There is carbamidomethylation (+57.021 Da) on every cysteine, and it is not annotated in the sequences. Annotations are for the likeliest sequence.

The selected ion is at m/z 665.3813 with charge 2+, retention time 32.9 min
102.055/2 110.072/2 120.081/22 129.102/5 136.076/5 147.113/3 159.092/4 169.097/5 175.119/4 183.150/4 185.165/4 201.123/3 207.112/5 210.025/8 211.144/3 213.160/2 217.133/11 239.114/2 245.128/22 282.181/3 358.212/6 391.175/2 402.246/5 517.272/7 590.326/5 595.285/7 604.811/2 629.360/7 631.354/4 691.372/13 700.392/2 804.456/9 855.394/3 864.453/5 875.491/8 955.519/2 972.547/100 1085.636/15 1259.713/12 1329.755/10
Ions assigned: 972.547 y9, 245.128 b2, 120.081 Imm-F, 1085.636 y10, 691.372 y6, 217.133 a2, 1329.755 prec, 804.456 y7, 875.491 y8, 358.212 b3, 169.097 int PA, 590.326 y5, 175.119 y1, 183.150 int PL-CO, 282.181 int LPA, 211.144 int PL, 201.123 int SI, 955.519 y9-NH3
Suggested sequence: FPLPALTSITNR (secure, 99%)
Mods: none | Molecular formula: C61H100N16O17 | Mass error: +2.1 ppm | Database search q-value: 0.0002 | Source protein: Succinate dehydrogenase, cytochrome b556 subunit protein (ACA1_206000, L8H7J9) | Residues: 63-74 | Species: Acanthamoeba castellanii | Precursor neutral mass: 1328.748 Da | Residues the ladder does not order: F1-P2, S8-N11

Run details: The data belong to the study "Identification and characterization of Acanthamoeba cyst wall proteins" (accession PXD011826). Sample from Acanthamoeba castellanii str. Neff. The sample: strain: Neff; material: purified mature cyst walls. The protease here was trypsin.